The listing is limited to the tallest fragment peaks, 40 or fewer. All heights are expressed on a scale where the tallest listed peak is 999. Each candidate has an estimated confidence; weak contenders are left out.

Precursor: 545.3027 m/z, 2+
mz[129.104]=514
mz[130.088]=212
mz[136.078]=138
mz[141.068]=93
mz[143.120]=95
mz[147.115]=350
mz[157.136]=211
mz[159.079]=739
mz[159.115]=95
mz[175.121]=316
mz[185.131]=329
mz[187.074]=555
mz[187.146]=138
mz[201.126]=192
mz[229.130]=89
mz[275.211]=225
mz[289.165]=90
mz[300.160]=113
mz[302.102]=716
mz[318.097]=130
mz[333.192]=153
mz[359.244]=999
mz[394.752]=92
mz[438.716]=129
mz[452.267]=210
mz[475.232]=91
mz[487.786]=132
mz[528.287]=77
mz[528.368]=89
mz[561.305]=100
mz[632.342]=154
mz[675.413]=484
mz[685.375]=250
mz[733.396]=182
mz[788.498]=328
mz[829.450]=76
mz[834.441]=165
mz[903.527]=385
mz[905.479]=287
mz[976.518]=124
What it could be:
1. DADLESAIKK: 0.99
Error: +17.9 ppm
Matched intensity: 57%
Cleavages seen: 6 of 9
Protein: Cysteine--tRNA ligase (cysS, A0A9Q3SWX1)
Residues: 343-352
Order taken from the database: E5-I8
Peak labels: y1-H2O at 129.104, y1-NH3 at 130.088, y1 at 147.115, internal AI-CO at 157.136, a2 at 159.079, internal AI at 185.131, b2 at 187.074, y2 at 275.211, internal ADL at 300.160, b3 at 302.102, y7 2+ at 394.752, y8 2+ at 452.267, y9 2+ at 487.786, y6 at 675.413, y7 at 788.498, y8 at 903.527

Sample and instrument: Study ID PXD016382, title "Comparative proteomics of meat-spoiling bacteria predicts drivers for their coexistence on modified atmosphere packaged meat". Sample details: material: bacterial cells; medium: meat simulation medium; time: exponential growth phase. Proteins were proteolysed with trypsin. MS instrument: Q Exactive HF-X | fragmentation: HCD.